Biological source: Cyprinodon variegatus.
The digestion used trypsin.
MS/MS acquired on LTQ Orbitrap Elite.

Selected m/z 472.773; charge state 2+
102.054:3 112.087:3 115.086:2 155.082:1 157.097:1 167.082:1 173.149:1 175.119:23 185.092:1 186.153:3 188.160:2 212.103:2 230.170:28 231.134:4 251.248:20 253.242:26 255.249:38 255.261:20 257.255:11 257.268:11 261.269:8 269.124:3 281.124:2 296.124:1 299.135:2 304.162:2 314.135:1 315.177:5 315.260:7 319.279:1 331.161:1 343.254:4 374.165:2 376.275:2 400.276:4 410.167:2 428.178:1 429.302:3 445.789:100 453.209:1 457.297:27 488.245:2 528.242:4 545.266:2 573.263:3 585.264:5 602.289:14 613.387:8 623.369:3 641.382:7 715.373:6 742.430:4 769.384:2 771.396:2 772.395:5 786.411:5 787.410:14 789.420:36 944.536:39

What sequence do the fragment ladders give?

The precursor m/z of 472.773 at charge 2+ translates to a neutral mass of 943.531 Da.

y series | from C-terminus | start H2O + H+ (19.018):
y1 175.119: +156.101 = R
y2 304.162: +129.043 = E
y4 488.245: +184.083 = possibly P + S
y5 545.266: +57.021 = G
y6 602.289: +57.023 = G
From the final y ion to the whole peptide (MH+): 342.25 = L/I with the terminal +229.16

b series, reading in from the N-terminus, initial value a proton (1.007):
b1 343.254: +342.247 = L/I with the terminal +229.16
b2 400.276: +57.022 = G
b3 457.297: +57.021 = G
b5 641.382: +184.085 = possibly P + S
From the end of the b ladder to the whole peptide (MH+, less water): 285.15 = possibly E + R, or V + W

Sequence with mass gaps: [TMT6plex]-LGG(184.085 Da)ER. I and L are not distinguished.

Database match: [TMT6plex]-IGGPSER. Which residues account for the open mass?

Gap 184.085 -> PS (184.085)
Whole peptide: calculated 943.529 Da, measured 943.531.

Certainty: 99%
Ions assigned: y(1) at 175.12, y(2) at 304.16, y(4) at 488.25, y(5) at 545.27, y(6) at 602.29, b(1) at 343.25, b(2) at 400.28, b(3) at 457.30, b(5) at 641.38, y(3)-NH3 at 374.17, y(5)-NH3 at 528.24, y(6)-NH3 at 585.26, b(5)-H2O at 623.37, a(1) at 315.26, a(3) at 429.30, a(5) at 613.39, precursor at 944.54, Imm-E at 102.05, Imm-R-NH3 at 112.09, tag ion at 230.17